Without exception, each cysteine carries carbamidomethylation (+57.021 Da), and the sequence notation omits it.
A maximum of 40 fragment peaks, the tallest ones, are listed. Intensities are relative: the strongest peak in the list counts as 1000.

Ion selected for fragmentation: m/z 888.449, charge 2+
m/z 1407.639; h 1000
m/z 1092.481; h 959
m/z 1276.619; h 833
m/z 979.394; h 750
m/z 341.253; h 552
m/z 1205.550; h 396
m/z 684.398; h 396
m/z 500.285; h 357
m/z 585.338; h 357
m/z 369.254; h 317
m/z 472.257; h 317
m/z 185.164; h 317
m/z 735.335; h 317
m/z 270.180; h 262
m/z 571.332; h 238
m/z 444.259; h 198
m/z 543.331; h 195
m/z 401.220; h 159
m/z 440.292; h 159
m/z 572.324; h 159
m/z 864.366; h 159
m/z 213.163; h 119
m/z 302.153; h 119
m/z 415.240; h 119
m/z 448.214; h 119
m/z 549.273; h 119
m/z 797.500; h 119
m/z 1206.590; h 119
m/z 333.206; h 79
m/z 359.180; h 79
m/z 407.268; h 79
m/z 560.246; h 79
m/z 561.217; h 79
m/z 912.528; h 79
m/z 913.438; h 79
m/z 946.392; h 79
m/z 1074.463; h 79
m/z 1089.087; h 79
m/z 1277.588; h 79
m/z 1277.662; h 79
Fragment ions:
448.21	y3 +DWK
549.27	y4 +T
735.34	y6 +GE
864.37	y7 +E
979.39	y8 +D
1092.48	y9 +L
1205.55	y10 +L
1276.62	y11 +A
1407.64	y12 +M
213.16	b2 +VL
270.18	b3 +G
369.25	b4 +V
500.29	b5 +M
571.33	b6 +A
684.40	b7 +L
797.50	b8 +L
912.53	b9 +D
1074.46	y9-H2O
185.16	a2
341.25	a4
543.33	a6
302.15	internal-VMA
401.22	internal-LGVM
First choice: VLGVMALLDEGETDWK, very strong
Calculated monoisotopic mass: 1774.8811 Da
Explained intensity: 78%
Bond coverage: 11 of 15
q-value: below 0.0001
Observed mass: 1774.883 Da
Order not fixed by the main ion series: V1-L2, G11-E12, D14-K16

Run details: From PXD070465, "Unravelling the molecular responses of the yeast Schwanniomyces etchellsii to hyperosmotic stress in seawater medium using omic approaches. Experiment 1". Sample conditions: organism: Schwanniomyces etchellsii; strain: CECT 11406; material: yeast cells. Protease for the digest: trypsin. Instrument for these spectra: TripleTOF 6600+.